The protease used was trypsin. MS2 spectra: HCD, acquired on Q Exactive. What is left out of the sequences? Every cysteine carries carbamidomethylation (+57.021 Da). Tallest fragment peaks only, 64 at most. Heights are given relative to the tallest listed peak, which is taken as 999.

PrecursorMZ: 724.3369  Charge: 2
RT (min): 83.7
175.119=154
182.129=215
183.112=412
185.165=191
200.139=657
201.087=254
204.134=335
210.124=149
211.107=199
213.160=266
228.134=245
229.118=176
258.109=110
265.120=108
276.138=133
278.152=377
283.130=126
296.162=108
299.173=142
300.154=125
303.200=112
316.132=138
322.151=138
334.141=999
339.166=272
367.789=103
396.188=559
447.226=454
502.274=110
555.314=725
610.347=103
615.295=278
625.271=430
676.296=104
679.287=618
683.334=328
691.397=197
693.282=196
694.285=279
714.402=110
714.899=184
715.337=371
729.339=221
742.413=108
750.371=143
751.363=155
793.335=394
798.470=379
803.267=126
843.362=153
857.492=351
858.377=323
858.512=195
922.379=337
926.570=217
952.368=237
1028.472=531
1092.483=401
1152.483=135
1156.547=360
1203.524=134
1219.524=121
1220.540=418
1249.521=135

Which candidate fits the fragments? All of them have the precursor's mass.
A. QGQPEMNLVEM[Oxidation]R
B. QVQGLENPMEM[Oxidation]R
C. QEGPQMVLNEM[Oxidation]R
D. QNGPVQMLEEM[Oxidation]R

Best fit: B
Number of matched b and y ions: 2 for A, 8 for B, 3 for C and 2 for D.

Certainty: 0.85
Other possibilities: QVQGLENPM[Oxidation]EMR [0.15]
Assignments (first sequence): 175.119 (y1 +R); 322.151 (y2 +M[Oxidation]); 679.287 (y5 +PME); 793.335 (y6 +N); 922.379 (y7 +E); 1092.483 (y9 +GL); 1220.540 (y10 +Q); 228.134 (b2 +QV); 615.295 (y5-CH4SO); 729.339 (y6-CH4SO); 858.377 (y7-CH4SO); 1156.547 (y10-CH4SO); 1203.524 (y10-NH3); 210.124 (b2-H2O); 211.107 (b2-NH3); 339.166 (b3-NH3); 396.188 (b4-NH3); 200.139 (a2); 715.337 (precursor-H2O++); 299.173 (QGL internal); 300.154 (GLE internal)